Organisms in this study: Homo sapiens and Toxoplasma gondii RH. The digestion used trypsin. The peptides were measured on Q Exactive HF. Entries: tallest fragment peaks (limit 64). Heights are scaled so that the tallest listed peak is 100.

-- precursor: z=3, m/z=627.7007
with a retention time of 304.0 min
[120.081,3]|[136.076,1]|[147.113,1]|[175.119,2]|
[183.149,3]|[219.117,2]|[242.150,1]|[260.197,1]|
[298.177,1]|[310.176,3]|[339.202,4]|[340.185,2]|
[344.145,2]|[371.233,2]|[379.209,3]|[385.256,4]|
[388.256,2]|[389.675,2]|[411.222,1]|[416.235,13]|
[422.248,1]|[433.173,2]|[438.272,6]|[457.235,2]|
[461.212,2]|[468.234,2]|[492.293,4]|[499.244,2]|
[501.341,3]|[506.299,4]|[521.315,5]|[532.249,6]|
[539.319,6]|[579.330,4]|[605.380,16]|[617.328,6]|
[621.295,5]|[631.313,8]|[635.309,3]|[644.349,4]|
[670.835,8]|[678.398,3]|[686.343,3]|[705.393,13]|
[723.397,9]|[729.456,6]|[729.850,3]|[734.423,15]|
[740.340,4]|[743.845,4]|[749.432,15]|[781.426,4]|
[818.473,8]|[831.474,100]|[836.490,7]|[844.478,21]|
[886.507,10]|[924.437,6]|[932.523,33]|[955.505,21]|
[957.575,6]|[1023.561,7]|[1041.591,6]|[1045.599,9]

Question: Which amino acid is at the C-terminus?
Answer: Arginine [R].

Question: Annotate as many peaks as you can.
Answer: 175.119 is y1, 379.209 is y3, 492.293 is y4, 605.380 is y5, 734.423 is y6, 831.474 is y7, 416.235 is y7 2+, 932.523 is y8, 1045.599 is y9, 339.202 is b4, 438.272 is b5, 539.319 is b6, 723.397 is b8, 836.490 is b9, 521.315 is b6-H2O, 705.393 is b8-H2O, 818.473 is b9-H2O, 183.149 is a2, 242.150 is internal LGA, 298.177 is internal VTP, 340.185 is internal PEL, 120.081 is immonium F

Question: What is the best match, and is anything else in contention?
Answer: PLGAVTPSLITPELIFGR (prob. 99%)

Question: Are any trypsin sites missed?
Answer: Zero.

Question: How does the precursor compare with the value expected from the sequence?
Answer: The computed m/z is 627.6997; the error is therefore +1.7 ppm.